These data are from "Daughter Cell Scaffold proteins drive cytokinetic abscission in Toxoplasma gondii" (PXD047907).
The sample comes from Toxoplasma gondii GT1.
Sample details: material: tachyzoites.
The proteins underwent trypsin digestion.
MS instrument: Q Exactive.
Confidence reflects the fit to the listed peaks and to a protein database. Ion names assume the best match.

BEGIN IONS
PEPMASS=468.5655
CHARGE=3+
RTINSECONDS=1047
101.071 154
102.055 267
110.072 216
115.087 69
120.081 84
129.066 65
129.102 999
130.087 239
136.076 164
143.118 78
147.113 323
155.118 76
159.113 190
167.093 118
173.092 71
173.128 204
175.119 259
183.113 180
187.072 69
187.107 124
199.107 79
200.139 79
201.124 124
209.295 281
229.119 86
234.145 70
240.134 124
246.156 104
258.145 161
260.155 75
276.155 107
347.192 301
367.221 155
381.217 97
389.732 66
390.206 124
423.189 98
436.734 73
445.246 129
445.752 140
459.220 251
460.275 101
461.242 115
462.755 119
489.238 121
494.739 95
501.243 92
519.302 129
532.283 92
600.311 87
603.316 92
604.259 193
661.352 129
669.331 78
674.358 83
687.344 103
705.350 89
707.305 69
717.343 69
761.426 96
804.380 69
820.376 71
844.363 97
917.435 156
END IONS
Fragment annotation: 175.119 = y1 +R | 246.156 = y2 +A | 489.238 = y4 +NE | 604.259 = y5 +D | 717.343 = y6 +L | 804.380 = y7 +S | 501.243 = b4 | 600.311 = b5 +V | 687.344 = b6 +S | 669.331 = b6-H2O | 101.071 = a1 | 102.055 = immonium E
Assignment: QRESVSLDNEAR (confidence 90%)
Theoretical neutral mass: 1402.6801 Da
Mass error: -3.8 ppm
Matched intensity: 18%
Backbone bonds with an ion: 7 of 11
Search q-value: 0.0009
Protein match: Transmembrane protein (TGGT1_269690, S7V563)
Location: 725-736